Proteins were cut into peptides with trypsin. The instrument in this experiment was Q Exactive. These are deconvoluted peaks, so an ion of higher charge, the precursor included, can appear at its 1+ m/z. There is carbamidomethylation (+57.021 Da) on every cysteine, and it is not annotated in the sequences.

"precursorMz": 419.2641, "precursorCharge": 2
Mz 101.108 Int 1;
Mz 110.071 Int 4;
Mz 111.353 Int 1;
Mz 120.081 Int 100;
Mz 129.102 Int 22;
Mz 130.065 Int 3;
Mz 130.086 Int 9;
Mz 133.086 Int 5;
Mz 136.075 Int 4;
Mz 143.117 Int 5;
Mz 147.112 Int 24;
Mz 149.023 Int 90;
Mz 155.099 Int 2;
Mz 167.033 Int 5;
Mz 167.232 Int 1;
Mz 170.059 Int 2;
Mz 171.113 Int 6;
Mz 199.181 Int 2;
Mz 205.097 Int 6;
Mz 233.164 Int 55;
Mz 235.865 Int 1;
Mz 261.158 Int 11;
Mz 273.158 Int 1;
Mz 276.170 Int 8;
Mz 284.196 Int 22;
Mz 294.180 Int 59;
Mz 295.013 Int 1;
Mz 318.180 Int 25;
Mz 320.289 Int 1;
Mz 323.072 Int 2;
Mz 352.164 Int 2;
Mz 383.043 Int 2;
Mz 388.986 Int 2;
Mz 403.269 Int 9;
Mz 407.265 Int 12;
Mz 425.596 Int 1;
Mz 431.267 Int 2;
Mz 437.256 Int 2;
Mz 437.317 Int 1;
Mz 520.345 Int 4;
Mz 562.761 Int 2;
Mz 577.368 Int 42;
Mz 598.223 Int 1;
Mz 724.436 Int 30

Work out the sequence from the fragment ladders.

With a charge of 2+, the precursor at m/z 419.2641 amounts to 836.514 Da as a neutral molecule.

y ions in order from the C-terminus, measured from water plus a proton (19.018):
y1 147.112: +128.094 = K
y2 294.180: +147.068 = F
y3 407.265: +113.085 = L/I
y4 520.345: +113.080 = L/I
y5 577.368: +57.023 = G
y6 724.436: +147.068 = F
From the end of the y ladder to the whole peptide (MH+): 113.08 = L/I

b series (read from the N-terminus; start 1.007, a proton):
b2 261.158: +260.151 = a mass that would fit F + L/I
b3 318.180: +57.022 = G
b4 431.267: +113.087 = L/I
Mass difference, last b ion to MH+ minus H2O: 388.24 = a gap (residues unknown)

LFGLIFK matches; calculated mass 836.516 Da. The steps do not tell L from I, so the letters chosen there are not shown by the ladders.

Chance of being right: 0.99
Identified fragments:
* 147.112 = y1
* 294.180 = y2
* 407.265 = y3
* 520.345 = y4
* 577.368 = y5
* 724.436 = y6
* 261.158 = b2
* 318.180 = b3
* 431.267 = b4
* 129.102 = y1-H2O
* 130.086 = y1-NH3
* 276.170 = y2-H2O
* 233.164 = a2
* 403.269 = a4
* 143.117 = int(GL-CO)
* 171.113 = int(GL)
* 205.097 = int(FG)
* 284.196 = int(GLI)
* 101.108 = imm K
* 120.081 = imm F